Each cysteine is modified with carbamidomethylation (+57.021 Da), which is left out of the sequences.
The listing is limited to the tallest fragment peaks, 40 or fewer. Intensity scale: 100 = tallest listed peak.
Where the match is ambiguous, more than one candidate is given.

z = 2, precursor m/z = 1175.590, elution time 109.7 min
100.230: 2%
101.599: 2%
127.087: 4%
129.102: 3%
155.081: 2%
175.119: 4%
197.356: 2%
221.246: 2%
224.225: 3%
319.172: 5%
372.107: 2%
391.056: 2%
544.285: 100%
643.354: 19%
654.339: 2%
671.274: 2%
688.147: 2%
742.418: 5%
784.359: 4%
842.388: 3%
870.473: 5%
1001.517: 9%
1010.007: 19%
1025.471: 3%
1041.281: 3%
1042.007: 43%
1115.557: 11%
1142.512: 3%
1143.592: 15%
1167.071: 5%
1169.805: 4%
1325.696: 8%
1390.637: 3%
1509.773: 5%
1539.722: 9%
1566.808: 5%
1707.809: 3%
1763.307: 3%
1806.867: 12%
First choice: GPIPSGM[Oxidation]QGPSPINMGAVVPQGSR
ID confidence: confident, 99%
Mods: oxidation on M7 | Molecular formula: C99H164N30O32S2 | Matched intensity: 81% | Source protein: Cleavage stimulation factor subunit 2 (CSTF2, P33240) | Location: 476-499 | Neutral mass: 2349.165 Da | Order not shown by the fragments: G1-P2, P4-Q8, P10-S11, P12-I13, G16-A17, P20-Q21, G22-S23
Peaks accounted for:
127.087  a2
155.081  b2
175.119  y1
319.172  y3
544.285  y5
643.354  y6
654.339  y13-H2O 2+
742.418  y7
784.359  b8
870.473  y9
1001.517  y10
1010.007  y21-CH4SO 2+
1025.471  b11
1042.007  y21 2+
1115.557  y11
1167.071  parent-NH3 2+
1325.696  y13
1509.773  y15
1566.808  y16
1707.809  b18
1806.867  b19

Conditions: Species of origin: Homo sapiens. The sample: strain: K562; material: nuclear fraction; extract: total protein; method: nanoLC-MS/MS Q Exactive Plus, data-dependent. The protease used was trypsin. Fragmentation: HCD.